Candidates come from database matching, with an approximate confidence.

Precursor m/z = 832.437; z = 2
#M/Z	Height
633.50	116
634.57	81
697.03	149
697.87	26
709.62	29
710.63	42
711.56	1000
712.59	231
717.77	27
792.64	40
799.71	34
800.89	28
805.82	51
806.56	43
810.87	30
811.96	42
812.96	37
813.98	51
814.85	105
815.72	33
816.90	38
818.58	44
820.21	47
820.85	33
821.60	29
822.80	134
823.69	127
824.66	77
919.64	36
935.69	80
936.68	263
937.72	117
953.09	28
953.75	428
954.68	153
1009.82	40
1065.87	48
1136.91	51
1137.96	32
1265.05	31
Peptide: EGNVQAQLIPPSDAPK - fairly high, 90%
PTMs: none | Theoretical neutral mass: 1662.8577 Da | Matched intensity: 63% | Backbone bonds with an ion: 4 of 15 | Order taken from the database: E1-Q5, P10-K16
Annotated peaks: 709.62 [b7-H2O], 710.63 [b7-NH3], 711.56 [y7], 712.59 [y7 13C], 806.56 [y8-H2O], 919.64 [y9-H2O], 935.69 [b9-H2O], 936.68 [b9-NH3], 937.72 [y9], 953.75 [b9], 954.68 [b9 13C], 1065.87 [y10], 1136.91 [y11], 1137.96 [y11 13C]

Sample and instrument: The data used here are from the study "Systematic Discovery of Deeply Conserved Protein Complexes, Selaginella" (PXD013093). Organism: Selaginella moellendorffii. Co-fractionation mass spectrometry of a native protein extract from the spike moss Selaginella moellendorffii to discover conserved protein complexes. One extract from green tissue was separated by size exclusion chromatography and by a triple-column ion exchange series, and each fraction was analysed by LC-MS/MS. Recorded for this sample: run type: fraction series; material: green tissue; extract: native protein extract, size exclusion chromatography; fraction: SEC fraction 20. The enzyme used for digestion was trypsin. Tandem mass spectra were obtained on Orbitrap Fusion Lumos. The fragment scans are low resolution (about ±0.5 m/z).